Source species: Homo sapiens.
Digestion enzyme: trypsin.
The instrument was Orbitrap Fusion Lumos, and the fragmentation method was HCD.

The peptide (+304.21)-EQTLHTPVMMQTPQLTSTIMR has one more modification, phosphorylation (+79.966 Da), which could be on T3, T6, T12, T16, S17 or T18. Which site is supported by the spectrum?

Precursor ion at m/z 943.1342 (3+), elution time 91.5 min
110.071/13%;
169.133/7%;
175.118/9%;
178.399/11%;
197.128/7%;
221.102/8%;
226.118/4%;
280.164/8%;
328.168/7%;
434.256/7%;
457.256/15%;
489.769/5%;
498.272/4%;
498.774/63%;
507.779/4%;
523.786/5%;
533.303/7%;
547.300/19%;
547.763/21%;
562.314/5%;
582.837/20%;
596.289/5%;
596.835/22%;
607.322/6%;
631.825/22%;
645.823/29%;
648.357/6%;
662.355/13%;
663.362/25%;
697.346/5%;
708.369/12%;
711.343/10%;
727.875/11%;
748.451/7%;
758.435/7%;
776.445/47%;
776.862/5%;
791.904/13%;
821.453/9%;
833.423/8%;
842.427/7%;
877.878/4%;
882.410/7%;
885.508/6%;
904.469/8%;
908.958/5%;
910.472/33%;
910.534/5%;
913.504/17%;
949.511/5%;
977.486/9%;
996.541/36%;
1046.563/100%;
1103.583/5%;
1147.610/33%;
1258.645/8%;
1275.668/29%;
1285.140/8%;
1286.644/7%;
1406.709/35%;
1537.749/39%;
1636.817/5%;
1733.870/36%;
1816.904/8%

Site: T6. Peptide: (+304.21)-EQTLHT(+79.97)PVMMQTPQLTSTIMR. Ion evidence (b3+ at 663.362, b4+ at 776.445 and b5+ at 913.504) fits T6, not T3. Evidence: y12+ at 1406.709, y13+ at 1537.749 and y15+ at 1733.870. Fits T6. Does not fit T12. A fit to y9+ at 1046.563, y13+ at 1537.749 and y15+ at 1733.870 is obtained with T6 and not with T16.

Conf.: 0.99
Peak identities: y9+ = 1046.563, b6-H3PO4++ = 498.774, b4+ = 776.445, y13+ = 1537.749, y15+ = 1733.870, b6-H3PO4+ = 996.541, y12+ = 1406.709, precursor-H3PO4+++ = 910.472, y10+ = 1147.610, b8++ = 645.823, y11+ = 1275.668, b3+ = 663.362, b8-H3PO4++ = 596.835, b6++ = 547.763, b7-H3PO4++ = 547.300, b5+ = 913.504, b5++ = 457.256, b9-H3PO4++ = 662.355, Imm-H = 110.071, b11-H3PO4++ = 791.904, y6+ = 708.369, b10-H3PO4++ = 727.875, b9++ = 711.343, y17-H3PO4++ = 977.486, y1+ = 175.118, y7+ = 821.453, y16-H3PO4+ = 1816.904, y11-NH3+ = 1258.645, b12-H3PO4++ = 842.427, internal PVM = 328.168, b1+ = 434.256, b4-H2O+ = 758.435, b12-H2O++ = 882.410, internal PV = 197.128, a4+ = 748.451, internal PV-CO = 169.133, a5+ = 885.508, y5+ = 607.322, y8+ = 949.511, b2+ = 562.314, b10++ = 776.862, y9++ = 523.786, y14+ = 1636.817, b7++ = 596.289, y16-H3PO4++ = 908.958, internal PQ = 226.118